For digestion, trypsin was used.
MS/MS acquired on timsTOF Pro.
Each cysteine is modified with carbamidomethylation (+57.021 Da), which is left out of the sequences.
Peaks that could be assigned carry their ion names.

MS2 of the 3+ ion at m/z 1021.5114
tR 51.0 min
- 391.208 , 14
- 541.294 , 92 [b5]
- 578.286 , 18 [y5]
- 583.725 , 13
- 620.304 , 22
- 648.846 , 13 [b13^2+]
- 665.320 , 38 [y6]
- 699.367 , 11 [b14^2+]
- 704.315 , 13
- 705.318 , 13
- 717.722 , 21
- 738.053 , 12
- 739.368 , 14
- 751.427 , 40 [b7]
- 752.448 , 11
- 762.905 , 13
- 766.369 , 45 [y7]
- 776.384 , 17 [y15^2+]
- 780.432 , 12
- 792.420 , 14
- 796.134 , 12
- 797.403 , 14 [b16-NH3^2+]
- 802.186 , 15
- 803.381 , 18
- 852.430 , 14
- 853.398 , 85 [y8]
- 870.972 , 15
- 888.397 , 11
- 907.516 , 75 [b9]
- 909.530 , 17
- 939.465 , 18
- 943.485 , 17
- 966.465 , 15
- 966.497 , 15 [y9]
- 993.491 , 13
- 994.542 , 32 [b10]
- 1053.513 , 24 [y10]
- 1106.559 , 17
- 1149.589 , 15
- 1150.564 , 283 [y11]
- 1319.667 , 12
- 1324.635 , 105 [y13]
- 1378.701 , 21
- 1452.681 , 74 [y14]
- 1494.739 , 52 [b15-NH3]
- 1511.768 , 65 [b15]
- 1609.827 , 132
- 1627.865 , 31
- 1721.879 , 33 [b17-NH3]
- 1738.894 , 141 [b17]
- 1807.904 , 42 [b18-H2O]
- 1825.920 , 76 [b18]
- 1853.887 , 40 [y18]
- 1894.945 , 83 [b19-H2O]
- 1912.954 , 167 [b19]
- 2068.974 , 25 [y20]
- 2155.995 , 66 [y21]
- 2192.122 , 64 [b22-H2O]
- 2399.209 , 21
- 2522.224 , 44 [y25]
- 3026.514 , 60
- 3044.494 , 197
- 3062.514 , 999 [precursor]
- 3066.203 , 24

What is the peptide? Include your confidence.
* KPDSLPLGVSSQSTNVQSSPSLSTSSTQSR (near certain, 99%)

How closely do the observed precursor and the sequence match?
The theoretical value, m/z 1021.5127, yields a relative error of -1.3 ppm.

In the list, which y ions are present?
y5, y6, y7, y8, y9, y10, y11, y13, y14, y15, y18, y20, y21 and y25.